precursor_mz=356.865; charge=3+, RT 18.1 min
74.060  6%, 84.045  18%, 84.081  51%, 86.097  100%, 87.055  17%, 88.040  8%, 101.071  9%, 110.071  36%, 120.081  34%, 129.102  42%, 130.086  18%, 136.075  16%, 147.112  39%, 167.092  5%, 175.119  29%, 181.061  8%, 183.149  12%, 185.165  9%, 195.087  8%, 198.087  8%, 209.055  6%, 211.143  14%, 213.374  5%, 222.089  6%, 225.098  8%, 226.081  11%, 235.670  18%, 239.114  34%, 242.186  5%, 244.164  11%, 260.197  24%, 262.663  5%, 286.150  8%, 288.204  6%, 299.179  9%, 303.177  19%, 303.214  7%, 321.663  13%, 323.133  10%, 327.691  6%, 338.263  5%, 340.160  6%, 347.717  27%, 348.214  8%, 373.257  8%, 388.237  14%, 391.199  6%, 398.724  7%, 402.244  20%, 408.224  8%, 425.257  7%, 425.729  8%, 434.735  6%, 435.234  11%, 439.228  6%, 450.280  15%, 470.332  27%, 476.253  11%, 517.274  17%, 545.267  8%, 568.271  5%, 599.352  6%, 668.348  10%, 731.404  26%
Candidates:
1) VTHTLDVQR	0.99
Theoretical neutral mass: 1067.5724 Da | Intensity explained: 34% | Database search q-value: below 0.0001 | Order taken from the database: V1-T2
Peak identities: y1 = 175.12 | y2 = 303.18 | y3 = 402.24 | y4 = 517.27 | y6 = 731.40 | y7(2+) = 434.74 | b4 = 439.23 | y2-NH3 = 286.15 | y7-H2O(2+) = 425.73 | y8-H2O(2+) = 476.25 | int. THT = 340.16 | imm. T = 74.06 | imm. Q-NH3 = 84.05 | imm. L/I = 86.10 | imm. D = 88.04 | imm. Q = 101.07 | imm. H = 110.07

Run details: This one is from Maribacter sp. MAR_2009_72. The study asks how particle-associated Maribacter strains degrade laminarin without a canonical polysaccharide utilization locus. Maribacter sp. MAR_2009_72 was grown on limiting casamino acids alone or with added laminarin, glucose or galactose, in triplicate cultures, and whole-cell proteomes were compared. Digestion was done with trypsin. For these measurements the instrument was Q Exactive HF and fragmentation was done by HCD.